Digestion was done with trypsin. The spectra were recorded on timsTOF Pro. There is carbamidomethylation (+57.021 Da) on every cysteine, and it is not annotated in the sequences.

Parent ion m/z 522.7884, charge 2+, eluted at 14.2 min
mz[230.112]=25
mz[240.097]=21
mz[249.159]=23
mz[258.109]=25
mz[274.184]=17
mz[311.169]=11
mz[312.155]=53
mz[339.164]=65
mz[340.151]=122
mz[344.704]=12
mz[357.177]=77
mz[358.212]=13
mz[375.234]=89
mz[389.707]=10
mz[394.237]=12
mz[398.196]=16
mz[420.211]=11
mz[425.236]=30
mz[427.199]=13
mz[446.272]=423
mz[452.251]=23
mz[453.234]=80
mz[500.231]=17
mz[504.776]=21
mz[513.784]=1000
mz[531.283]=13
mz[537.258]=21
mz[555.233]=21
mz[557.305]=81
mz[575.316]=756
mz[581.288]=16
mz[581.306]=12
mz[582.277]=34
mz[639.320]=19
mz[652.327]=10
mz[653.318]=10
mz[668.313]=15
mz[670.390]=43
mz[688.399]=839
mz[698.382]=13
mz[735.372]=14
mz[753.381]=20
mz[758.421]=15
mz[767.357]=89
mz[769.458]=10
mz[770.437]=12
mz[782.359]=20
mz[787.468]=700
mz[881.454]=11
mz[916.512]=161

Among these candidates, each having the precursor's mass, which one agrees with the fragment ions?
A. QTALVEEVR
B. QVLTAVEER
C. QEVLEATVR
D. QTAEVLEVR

C - QEVLEATVR. Count of matched b and y ions: 3 for A, 1 for B, 11 for C and 3 for D.

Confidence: 0.99
Fragment matches: a2 230.112, b2-H2O 240.097, b2 258.109, y2 274.184, b3-H2O 339.164, b3-NH3 340.151, y6(2+) 344.704, b3 357.177, y3-NH3 358.212, y3 375.234, y7(2+) 394.237, y4 446.272, b4-H2O 452.251, b4-NH3 453.234, precursor-H2O(2+) 513.784, y5-H2O 557.305, y5 575.316, b5-H2O 581.288, b5-NH3 582.277, b6-H2O 652.327, b6-NH3 653.318, y6-H2O 670.390, y6 688.399, b7-H2O 753.381, y7-H2O 769.458, y7-NH3 770.437, y7 787.468, y8 916.512